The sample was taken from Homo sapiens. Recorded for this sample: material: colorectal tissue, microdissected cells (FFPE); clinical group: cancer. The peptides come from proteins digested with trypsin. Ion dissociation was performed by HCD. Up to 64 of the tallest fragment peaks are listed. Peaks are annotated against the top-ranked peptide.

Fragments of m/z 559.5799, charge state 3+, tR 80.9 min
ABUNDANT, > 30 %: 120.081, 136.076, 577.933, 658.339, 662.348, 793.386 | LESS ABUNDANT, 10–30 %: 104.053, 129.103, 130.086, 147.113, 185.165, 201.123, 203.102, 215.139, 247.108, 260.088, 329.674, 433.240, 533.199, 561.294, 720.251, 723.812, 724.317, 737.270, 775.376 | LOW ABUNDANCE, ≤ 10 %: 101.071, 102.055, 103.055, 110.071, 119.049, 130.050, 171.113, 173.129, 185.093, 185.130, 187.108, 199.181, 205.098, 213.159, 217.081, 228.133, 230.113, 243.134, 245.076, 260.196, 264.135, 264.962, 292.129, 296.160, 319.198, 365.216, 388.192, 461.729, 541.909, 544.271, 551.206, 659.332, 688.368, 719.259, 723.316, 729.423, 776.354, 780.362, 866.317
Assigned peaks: y1 +K = 147.113, y3 +TA = 319.198, y4 +N = 433.240, y5 +Q = 561.294, y6 +T = 662.348, y7 +M = 793.386, b2 +QY = 292.129, b5 +SGD = 551.206, b7 +EG = 737.270, y1-H2O = 129.103, y1-NH3 = 130.086, y2-NH3 = 201.123, y5-NH3 = 544.271, y7-H2O = 775.376, y7-NH3 = 776.354, y7-H2O^2 = 388.192, y8-H2O^2 = 461.729, b5-H2O = 533.199, b7-H2O = 719.259, b7-NH3 = 720.251, b8-H2O = 866.317, a1 = 101.071, a2 = 264.135, int(GF) = 205.098, int(DE-CO) = 217.081, int(TQ) = 230.113, int(DE) = 245.076, int(SGD) = 260.088, immonium E = 102.055, immonium M = 104.053, immonium F = 120.081, immonium Y = 136.076
Top hit: QYSGDEGFMTQNTAK (firm, 99%)
Modified residues: none; Elemental formula: C70H105N19O27S; Calculated mass: 1675.7148 Da; Precursor mass error: +1.8 ppm; Intensity explained: 63%; Bond coverage: 9 of 14; Protein match: Unconventional myosin-Vb (MYO5B, Q9ULV0); Species: Homo sapiens; Stretches of unproven order: Q1-Y2, S3-D5, E6-G7, T13-A14